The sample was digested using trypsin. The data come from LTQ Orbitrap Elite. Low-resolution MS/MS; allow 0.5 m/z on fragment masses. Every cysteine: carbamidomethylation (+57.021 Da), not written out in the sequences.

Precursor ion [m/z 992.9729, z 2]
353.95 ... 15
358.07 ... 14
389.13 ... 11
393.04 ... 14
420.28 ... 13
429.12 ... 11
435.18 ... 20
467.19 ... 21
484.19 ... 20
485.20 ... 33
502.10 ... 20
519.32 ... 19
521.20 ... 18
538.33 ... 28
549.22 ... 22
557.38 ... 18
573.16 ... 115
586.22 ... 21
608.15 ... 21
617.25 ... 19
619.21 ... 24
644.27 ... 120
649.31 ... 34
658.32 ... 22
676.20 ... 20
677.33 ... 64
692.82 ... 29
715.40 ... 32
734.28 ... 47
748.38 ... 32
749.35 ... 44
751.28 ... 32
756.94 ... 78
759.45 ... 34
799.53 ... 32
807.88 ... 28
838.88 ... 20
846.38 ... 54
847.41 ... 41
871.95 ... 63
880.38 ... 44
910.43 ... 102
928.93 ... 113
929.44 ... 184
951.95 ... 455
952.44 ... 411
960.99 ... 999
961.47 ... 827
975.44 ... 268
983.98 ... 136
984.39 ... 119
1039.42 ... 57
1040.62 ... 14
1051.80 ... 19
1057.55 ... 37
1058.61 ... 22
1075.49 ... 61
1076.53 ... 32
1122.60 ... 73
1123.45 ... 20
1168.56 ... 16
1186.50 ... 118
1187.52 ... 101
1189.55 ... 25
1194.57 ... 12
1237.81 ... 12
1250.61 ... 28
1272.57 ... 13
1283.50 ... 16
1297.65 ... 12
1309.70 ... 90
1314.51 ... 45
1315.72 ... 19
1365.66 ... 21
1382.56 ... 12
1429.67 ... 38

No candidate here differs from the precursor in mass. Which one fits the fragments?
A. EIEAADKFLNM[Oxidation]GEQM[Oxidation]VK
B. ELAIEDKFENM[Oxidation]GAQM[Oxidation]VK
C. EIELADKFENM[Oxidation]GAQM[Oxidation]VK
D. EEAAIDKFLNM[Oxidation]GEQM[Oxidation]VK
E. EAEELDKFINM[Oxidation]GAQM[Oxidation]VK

Best fit: C

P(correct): 99%
Ion assignments: 467.19: b(4)-18 | 485.20: b(4) | 521.20: y(4) | 649.31: y(6) | 715.40: y(12)^2 | 799.53: b(7) | 871.95: y(15)^2 | 910.43: y(8) | 928.93: y(16)^2 | 929.44: b(8)-17 | 983.98: parent-18^2 | 1039.42: y(9) | 1057.55: b(9)-18 | 1075.49: b(9) | 1076.53: b(9) isotope | 1186.50: y(10) | 1187.52: y(10) isotope | 1189.55: b(10) | 1314.51: y(11) | 1365.66: a(12) | 1429.67: y(12)